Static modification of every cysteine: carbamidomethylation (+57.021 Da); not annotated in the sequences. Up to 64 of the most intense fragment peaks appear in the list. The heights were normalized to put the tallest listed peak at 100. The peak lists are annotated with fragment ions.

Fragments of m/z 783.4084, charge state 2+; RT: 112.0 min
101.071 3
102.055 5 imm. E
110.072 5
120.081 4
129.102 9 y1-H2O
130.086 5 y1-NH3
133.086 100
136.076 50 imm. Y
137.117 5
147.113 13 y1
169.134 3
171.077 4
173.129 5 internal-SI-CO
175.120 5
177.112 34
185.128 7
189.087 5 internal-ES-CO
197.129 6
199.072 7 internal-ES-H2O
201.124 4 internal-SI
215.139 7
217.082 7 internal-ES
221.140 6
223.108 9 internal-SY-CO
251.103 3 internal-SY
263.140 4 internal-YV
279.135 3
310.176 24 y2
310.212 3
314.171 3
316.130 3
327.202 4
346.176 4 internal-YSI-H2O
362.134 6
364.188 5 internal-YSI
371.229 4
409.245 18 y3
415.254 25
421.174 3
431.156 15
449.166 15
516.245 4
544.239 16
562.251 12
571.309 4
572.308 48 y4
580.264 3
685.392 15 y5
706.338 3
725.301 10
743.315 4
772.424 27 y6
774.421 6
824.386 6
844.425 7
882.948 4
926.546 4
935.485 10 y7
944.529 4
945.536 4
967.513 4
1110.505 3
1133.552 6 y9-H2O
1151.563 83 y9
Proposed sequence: [Carbamyl]-SRKESYSIYVYK 90%
Theoretical neutral mass: 1564.7886 Da
Share of listed intensity explained: 49%

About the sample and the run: Source organism: Homo sapiens. Enzymatic digestion was performed using trypsin. MS/MS fragmentation: HCD.